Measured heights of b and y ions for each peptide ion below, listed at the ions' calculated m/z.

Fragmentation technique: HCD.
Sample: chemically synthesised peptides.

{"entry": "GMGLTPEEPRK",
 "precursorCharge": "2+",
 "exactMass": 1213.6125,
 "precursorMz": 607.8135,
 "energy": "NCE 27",
 "x": [755.405, 856.452, 460.222, 246.091, 428.730, 513.783, 378.206, 400.267, 1026.558, 359.175, 189.069, 529.309, 658.352, 485.272, 579.303, 815.360, 969.536],
 "RelativeIntensity": [100, 38, 20, 17, 17, 16, 13, 12, 9, 7, 5, 5, 3, 2, 2, 2, 2],
 "label": ["y6", "y7", "b5", "b3", "y7^2", "y9^2", "y6^2", "y3", "y9", "b4", "b2", "y4", "y5", "y8^2", "y10^2", "b8", "y8"]}

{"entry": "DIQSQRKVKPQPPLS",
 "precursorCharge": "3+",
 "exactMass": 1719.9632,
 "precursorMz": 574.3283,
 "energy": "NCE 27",
 "x": [654.873, 746.933, 413.239, 808.468, 703.399, 682.904, 229.118, 106.050, 316.187, 357.177, 542.317, 478.270, 590.844],
 "RelativeIntensity": [100, 70, 65, 60, 45, 35, 30, 25, 15, 10, 10, 5, 5],
 "label": ["b11^2", "y13^2", "y4", "b14^2", "b12^2", "y12^2", "b2", "y1", "y3", "b3", "b9^2", "b8^2", "b10^2"]}

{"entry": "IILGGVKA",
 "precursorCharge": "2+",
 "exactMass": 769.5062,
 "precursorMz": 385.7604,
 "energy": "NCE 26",
 "x": [544.345, 227.175, 431.261, 218.150, 657.429, 374.240, 272.676, 317.218],
 "RelativeIntensity": [100, 33, 27, 19, 17, 4, 3, 2],
 "label": ["y6", "b2", "y5", "y2", "y7", "y4", "y6^2", "y3"]}

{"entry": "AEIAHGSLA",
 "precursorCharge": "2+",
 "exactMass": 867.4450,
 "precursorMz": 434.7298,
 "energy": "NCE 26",
 "x": [668.373, 201.087, 666.321, 779.405, 555.289, 484.251, 797.415, 203.139, 333.664, 522.267, 314.171, 334.690, 390.206],
 "RelativeIntensity": [100, 73, 67, 32, 27, 23, 14, 13, 9, 8, 6, 4, 3],
 "label": ["y7", "b2", "b7", "b8", "y6", "y5", "y8", "y2", "b7^2", "b5", "b3", "y7^2", "b8^2"]}

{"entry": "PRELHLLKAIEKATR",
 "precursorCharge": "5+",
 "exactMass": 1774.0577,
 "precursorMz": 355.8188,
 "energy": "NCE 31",
 "x": [317.177, 347.204, 633.347, 604.341, 276.167, 475.299, 373.719, 175.119, 496.288, 383.204, 394.735, 254.161, 359.216, 458.782, 529.827, 430.261, 302.674, 746.431, 788.462, 353.554, 717.425, 515.324, 859.515, 494.309, 238.153, 427.266, 192.106, 174.106, 381.580, 434.263, 571.866],
 "RelativeIntensity": [100, 97, 67, 62, 58, 52, 49, 36, 34, 29, 26, 19, 19, 18, 16, 14, 12, 12, 12, 10, 10, 8, 8, 7, 5, 5, 4, 3, 3, 1, 1],
 "label": ["b5^2", "y3", "b5", "y5", "y2", "y4", "b6^2", "y1", "b4", "b3", "y7^2", "b2", "y6^2", "y8^2", "b9^2", "b7^2", "y5^2", "b6", "y7", "b9^3", "y6", "y9^2", "b7", "b8^2", "y4^2", "y11^3", "b3^2", "y3^2", "y10^3", "b11^3", "y10^2"]}

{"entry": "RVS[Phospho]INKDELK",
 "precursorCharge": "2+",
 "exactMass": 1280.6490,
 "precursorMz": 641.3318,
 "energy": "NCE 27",
 "x": [260.197, 1135.551, 147.113, 568.279, 389.239, 1022.467, 893.424, 256.177, 504.266, 511.737, 778.397, 746.404, 650.302, 859.488],
 "RelativeIntensity": [100, 57, 56, 44, 41, 41, 40, 31, 29, 26, 22, 19, 18, 18],
 "label": ["y2", "b9", "y1", "b9^2", "y3", "b8", "b7", "b2", "y4", "b8^2", "b6", "y6", "b5", "y7"]}

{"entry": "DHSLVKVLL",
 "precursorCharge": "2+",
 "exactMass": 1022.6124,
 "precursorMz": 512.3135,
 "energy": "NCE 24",
 "x": [253.093, 446.766, 771.534, 245.186, 779.441, 552.278, 454.800, 571.418, 390.224, 340.125, 453.209, 680.373, 684.502, 892.525, 472.349, 132.102, 344.254],
 "RelativeIntensity": [100, 98, 72, 41, 40, 34, 25, 20, 18, 17, 15, 15, 14, 14, 13, 11, 4],
 "label": ["b2", "b8^2", "y7", "y2", "b7", "b5", "y8^2", "y5", "b7^2", "b3", "b4", "b6", "y6", "b8", "y4", "y1", "y3"]}

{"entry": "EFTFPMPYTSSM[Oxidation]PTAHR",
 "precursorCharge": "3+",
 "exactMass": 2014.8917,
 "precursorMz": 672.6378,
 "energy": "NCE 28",
 "x": [632.293, 746.340, 581.315, 1263.579, 819.874, 277.118, 697.813, 1003.463, 175.119, 378.166, 902.415, 484.263, 870.398, 291.161, 502.235, 815.383, 312.178, 583.767, 728.351, 1166.526, 383.215, 451.711],
 "RelativeIntensity": [100, 65, 27, 17, 14, 12, 11, 10, 9, 9, 9, 7, 6, 5, 5, 5, 2, 2, 2, 2, 1, 1],
 "label": ["y11^2", "y13^2", "y5", "y11", "y14^2", "b2", "y12^2", "y9", "y1", "b3", "y8", "y4", "y15^2", "y5^2", "y9^2", "y7", "y2", "y10^2", "y6", "y10", "y3", "y8^2"]}

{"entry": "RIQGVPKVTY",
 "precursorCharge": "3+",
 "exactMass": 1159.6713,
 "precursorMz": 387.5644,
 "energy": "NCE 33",
 "x": [455.272, 607.345, 398.251, 270.192, 182.081, 554.341, 304.176, 510.292, 283.129, 199.629, 228.140, 382.197],
 "RelativeIntensity": [100, 26, 17, 16, 9, 8, 6, 6, 5, 4, 2, 1],
 "label": ["b4", "y5", "b3", "b2", "y1", "b5", "y5^2", "y4", "y2", "b3^2", "b4^2", "y3"]}